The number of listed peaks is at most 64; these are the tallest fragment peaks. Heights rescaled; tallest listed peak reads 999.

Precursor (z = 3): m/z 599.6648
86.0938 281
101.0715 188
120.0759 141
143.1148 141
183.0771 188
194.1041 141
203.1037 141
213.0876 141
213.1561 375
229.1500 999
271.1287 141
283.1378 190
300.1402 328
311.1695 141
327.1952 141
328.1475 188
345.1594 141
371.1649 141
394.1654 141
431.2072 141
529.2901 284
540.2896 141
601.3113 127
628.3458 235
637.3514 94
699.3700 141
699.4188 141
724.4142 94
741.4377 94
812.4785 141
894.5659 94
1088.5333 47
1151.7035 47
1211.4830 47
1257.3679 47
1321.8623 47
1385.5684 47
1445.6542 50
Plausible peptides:
1. IVNMVALAVVEAQTEPL: 90%
PTMs: none
Monoisotopic mass: 1795.9754 Da
Mass error: -1.6 ppm
Intensity explained: 48%
Bond coverage: 6 of 16
What each peak is: 229.1500 (y(2)) | 213.1561 (b(2)) | 327.1952 (b(3)) | 628.3458 (b(6)) | 741.4377 (b(7)) | 812.4785 (b(8)) | 540.2896 (b(5)-NH3) | 724.4142 (b(7)-NH3) | 328.1475 (int TEP) | 345.1594 (int VNM) | 86.0938 (L/I immonium) | 101.0715 (Q immonium)

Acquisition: Digestion protease: trypsin.